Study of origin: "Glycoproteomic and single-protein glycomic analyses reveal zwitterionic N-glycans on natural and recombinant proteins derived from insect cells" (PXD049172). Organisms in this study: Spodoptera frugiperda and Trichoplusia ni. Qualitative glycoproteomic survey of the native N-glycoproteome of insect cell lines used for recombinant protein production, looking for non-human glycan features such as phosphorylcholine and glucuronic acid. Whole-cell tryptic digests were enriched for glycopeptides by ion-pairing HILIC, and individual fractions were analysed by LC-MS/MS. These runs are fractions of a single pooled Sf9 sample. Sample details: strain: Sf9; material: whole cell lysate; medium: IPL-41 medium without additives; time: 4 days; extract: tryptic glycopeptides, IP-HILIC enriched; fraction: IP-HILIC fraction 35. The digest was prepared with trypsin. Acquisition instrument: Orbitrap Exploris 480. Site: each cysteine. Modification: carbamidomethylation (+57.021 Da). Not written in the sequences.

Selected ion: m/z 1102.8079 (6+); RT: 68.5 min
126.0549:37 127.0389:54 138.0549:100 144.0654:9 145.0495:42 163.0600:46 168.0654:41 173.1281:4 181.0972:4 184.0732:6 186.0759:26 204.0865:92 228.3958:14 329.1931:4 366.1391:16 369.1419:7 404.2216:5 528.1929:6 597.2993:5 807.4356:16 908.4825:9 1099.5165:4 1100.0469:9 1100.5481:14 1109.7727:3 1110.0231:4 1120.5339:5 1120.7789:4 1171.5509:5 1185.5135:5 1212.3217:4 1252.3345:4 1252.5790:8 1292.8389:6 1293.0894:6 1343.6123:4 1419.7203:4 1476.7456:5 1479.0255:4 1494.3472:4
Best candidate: unknown
Neutral mass: 6610.804 Da